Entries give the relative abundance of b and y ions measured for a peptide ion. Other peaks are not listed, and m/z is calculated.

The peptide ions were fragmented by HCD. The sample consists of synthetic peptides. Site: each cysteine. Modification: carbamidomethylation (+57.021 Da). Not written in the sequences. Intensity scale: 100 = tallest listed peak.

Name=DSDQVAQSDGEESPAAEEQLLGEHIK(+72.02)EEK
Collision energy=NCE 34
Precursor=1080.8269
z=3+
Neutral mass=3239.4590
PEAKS
    147.113/81 [y1+]
    203.066/43 [b2+]
    276.155/69 [y2+]
    318.093/37 [b3+]
    446.152/77 [b4+]
    605.314/73 [y4+]
    831.348/36 [b8+]
    1041.521/100 [y8+]
    1154.605/50 [y9+]
//

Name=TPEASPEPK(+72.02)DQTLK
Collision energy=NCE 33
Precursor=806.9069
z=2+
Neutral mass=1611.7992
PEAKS
    147.113/11 [y1+]
    199.108/31 [b2+]
    260.197/6 [y2+]
    328.150/30 [b3+]
    361.245/3 [y3+]
    399.187/18 [b4+]
    451.253/5 [y7++]
    486.219/18 [b5+]
    489.303/9 [y4+]
    564.301/10 [y9++]
    604.330/8 [y5+]
    607.817/4 [y10++]
    712.315/6 [b7+]
    756.383/11 [y13++]
    804.446/3 [y6+]
    901.499/72 [y7+]
    1030.542/7 [y8+]
    1124.511/2 [b10+]
    1127.594/100 [y9+]
    1214.626/44 [y10+]
    1285.663/21 [y11+]
    1414.706/10 [y12+]
//

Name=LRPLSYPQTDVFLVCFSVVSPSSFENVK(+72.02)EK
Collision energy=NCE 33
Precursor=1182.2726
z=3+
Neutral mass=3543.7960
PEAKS
    147.113/3 [y1+]
    270.192/16 [b2+]
    276.155/7 [y2+]
    476.271/33 [y3+]
    567.361/6 [b5+]
    575.340/12 [y4+]
    586.309/19 [b10++]
    618.809/14 [y10++]
    635.843/35 [b11++]
    662.325/7 [y11++]
    689.383/22 [y5+]
    709.377/35 [b12++]
    730.425/28 [b6+]
    765.919/27 [b13++]
    815.454/11 [b14++]
    818.425/20 [y6+]
    955.536/7 [b8+]
    965.494/14 [y7+]
    1052.526/15 [y8+]
    1139.558/12 [y9+]
    1155.104/4 [b20++]
    1171.611/36 [b10+]
    1236.611/100 [y10+]
    1270.679/21 [b11+]
    1323.643/90 [y11+]
    1417.747/35 [b12+]
    1422.711/55 [y12+]
    1521.780/8 [y13+]
    1530.832/25 [b13+]
    1608.812/8 [y14+]
    1629.900/34 [b14+]
    1638.313/7 [y28++]
//

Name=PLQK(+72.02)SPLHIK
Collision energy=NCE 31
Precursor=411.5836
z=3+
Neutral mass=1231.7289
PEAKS
    147.113/100 [y1+]
    211.144/9 [b2+]
    260.197/7 [y2+]
    270.163/7 [b4++]
    304.200/10 [y5++]
    313.679/5 [b5++]
    339.203/13 [b3+]
    347.716/1 [y6++]
    362.205/34 [b6++]
    397.256/11 [y3+]
    447.774/1 [y7++]
    487.277/1 [b8++]
    510.340/7 [y4+]
    511.803/5 [y8++]
    568.345/3 [y9++]
    607.393/25 [y5+]
    626.351/4 [b5+]
    694.425/8 [y6+]
    836.488/2 [b7+]
    894.541/4 [y7+]
//

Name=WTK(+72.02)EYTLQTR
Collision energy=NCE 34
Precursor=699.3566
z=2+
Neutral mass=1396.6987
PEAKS
    175.119/39 [y1+]
    276.167/11 [y2+]
    288.134/10 [b2+]
    404.225/27 [y3+]
    441.206/3 [b6++]
    488.250/6 [b3+]
    517.309/20 [y4+]
    555.793/3 [y8++]
    617.293/4 [b4+]
    618.357/45 [y5+]
    781.420/90 [y6+]
    910.463/100 [y7+]
    994.488/5 [b7+]
    1110.579/95 [y8+]
    1211.627/46 [y9+]
//

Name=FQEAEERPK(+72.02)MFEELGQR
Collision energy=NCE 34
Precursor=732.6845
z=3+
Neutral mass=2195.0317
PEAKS
    175.119/14 [y1+]
    276.134/26 [b2+]
    303.178/1 [y2+]
    360.199/4 [y3+]
    405.177/5 [b3+]
    473.283/13 [y4+]
    602.326/7 [y5+]
    653.827/3 [y10++]
    659.808/1 [b10++]
    731.368/5 [y6+]
    731.877/10 [y11++]
    796.398/21 [y12++]
    860.920/16 [y13++]
    878.437/9 [y7+]
    896.438/44 [y14++]
    960.960/100 [y15++]
    1009.477/6 [y8+]
    1024.989/8 [y16++]
    1209.593/1 [y9+]
    1306.646/13 [y10+]
//